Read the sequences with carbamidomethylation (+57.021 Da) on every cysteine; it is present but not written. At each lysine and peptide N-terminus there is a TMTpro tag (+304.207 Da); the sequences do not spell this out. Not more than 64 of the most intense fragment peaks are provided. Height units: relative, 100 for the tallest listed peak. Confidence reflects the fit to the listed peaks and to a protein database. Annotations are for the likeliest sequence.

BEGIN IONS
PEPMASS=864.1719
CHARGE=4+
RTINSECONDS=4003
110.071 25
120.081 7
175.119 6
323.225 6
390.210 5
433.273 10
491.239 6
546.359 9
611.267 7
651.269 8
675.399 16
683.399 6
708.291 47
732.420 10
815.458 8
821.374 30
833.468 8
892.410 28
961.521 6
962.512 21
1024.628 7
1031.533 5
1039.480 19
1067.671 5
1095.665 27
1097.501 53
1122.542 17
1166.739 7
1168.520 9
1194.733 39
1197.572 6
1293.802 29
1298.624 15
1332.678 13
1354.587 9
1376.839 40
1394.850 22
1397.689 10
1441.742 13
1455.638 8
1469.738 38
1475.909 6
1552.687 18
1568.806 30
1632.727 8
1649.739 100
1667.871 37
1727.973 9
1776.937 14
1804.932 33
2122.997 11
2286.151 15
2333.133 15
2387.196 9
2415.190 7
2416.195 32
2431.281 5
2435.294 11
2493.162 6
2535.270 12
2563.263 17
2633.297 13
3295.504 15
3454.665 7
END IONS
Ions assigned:
mz,ion
175.119,y1
491.239,y4
651.269,y5
708.291,y6
821.374,y7
892.410,y8
1039.480,y9
1168.520,y10
1354.587,y12
1455.638,y13
1552.687,y14
1649.739,y15
433.273,b1
546.359,b2
675.399,b3
732.420,b4
833.468,b5
962.512,b6
1122.542,b7
1332.678,b9
1469.738,b10
1568.806,b11
1667.871,b12
1804.932,b13
2286.151,b18
2415.190,b19
2633.297,b21
1632.727,y15-NH3
815.458,b5-H2O
1441.742,a10
1776.937,a13
2387.196,a19
611.267,PPTGEE internal
683.399,PLHVVH internal
110.071,imm H
120.081,imm F
Peptide call: QLEGTECPLHVVHPPTGEEFALGCGVCR (confident)
Elemental formula: C142[13C]7H234N40[15N]2O46S3; Monoisotopic mass: 3452.6600 Da; Error: -0.4 ppm; Explained intensity: 61%; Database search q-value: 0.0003; Protein: RCR-type E3 ubiquitin transferase (Mycbp2, A0A8I6A2N3); Position in protein: 4833-4860; Species: Rattus norvegicus

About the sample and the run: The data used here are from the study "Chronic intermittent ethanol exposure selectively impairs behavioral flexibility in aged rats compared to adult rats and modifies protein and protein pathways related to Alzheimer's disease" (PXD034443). The sample derives from Rattus norvegicus. Digestion protease: trypsin. Instrument used: Q Exactive HF.